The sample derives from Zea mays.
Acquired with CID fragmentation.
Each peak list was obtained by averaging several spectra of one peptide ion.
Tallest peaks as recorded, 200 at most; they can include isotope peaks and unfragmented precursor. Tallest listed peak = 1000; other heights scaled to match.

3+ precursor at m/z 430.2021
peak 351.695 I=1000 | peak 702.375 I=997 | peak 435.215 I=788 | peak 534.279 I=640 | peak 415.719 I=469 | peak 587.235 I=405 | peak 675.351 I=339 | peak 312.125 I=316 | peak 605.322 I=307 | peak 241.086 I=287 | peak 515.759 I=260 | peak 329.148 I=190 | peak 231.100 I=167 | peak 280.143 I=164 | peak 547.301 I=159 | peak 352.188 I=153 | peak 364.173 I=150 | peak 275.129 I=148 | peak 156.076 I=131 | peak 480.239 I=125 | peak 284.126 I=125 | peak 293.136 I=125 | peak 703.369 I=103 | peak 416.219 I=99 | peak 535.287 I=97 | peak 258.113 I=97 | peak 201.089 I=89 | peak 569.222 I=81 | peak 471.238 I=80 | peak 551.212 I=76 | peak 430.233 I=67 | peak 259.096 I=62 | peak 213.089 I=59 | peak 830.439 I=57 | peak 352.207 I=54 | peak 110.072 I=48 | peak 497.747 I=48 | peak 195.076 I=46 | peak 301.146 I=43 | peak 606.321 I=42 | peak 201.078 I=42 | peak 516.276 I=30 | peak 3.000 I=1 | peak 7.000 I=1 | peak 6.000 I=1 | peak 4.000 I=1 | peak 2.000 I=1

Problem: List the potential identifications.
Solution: EEAEGAPAVAAHH
Certainty: near certain, 99%

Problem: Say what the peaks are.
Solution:
110.072: imm(H)
156.076: y_1+
201.089: int EA
231.100: a_2+
241.086: b_2-H2O+
258.113: int AEG
259.096: b_2+
275.129: y_2-H2O+
280.143: int AAH
293.136: y_2+
312.125: b_3-H2O+
329.148: int AEGA
351.695: y_7++
364.173: y_3+
415.719: y_9++
416.219: y_9++ iso1
435.215: y_4+
471.238: y_10-H2O++
480.239: y_10++
515.759: y_11++
534.279: y_5+
535.287: y_5+ iso1
547.301: int PAVAAH
569.222: b_6-H2O+
587.235: b_6+
605.322: y_6+
606.321: y_6+ iso1
702.375: y_7+
703.369: y_7+ iso1
830.439: y_9+